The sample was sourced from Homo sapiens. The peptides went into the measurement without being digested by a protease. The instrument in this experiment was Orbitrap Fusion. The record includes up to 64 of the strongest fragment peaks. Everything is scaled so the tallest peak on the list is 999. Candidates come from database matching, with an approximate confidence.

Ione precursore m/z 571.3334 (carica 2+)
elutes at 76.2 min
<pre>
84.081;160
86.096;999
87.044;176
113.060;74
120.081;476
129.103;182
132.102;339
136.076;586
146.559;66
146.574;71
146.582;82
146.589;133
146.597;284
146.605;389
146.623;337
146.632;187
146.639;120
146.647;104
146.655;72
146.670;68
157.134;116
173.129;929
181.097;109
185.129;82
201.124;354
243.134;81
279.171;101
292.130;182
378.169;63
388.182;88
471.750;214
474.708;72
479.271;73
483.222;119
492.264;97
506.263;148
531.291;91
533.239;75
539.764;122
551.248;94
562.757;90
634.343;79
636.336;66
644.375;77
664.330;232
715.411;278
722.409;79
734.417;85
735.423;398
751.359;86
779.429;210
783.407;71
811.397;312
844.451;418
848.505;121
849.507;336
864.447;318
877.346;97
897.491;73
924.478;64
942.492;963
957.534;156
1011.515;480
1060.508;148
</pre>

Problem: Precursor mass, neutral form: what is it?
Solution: Evaluating 2 × (m/z − 1.00728) gives 1140.652 Da.

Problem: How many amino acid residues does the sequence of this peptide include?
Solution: 10 residues in total.

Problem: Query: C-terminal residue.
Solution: Residue: leucine or isoleucine (L/I).

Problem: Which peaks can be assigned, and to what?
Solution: y1 at 132.102, y4 at 531.291, y5 at 644.375, y6 at 715.411, y7 at 844.451, y8 at 957.534, y8²⁺ at 479.271, b2 at 185.129, b7-NH3 at 722.409, a2 at 157.134, imm(L/I) at 86.096

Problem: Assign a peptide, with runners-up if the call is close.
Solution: ALIEAIQDRL (0.99)
Likely interfering peptide: SIYGSKDLFI (2+), giving b2 at 201.124, y2 at 279.171, b6 at 636.336, b7 at 751.359, y7 at 779.429, b8 at 864.447, y8 at 942.492, b9 at 1011.515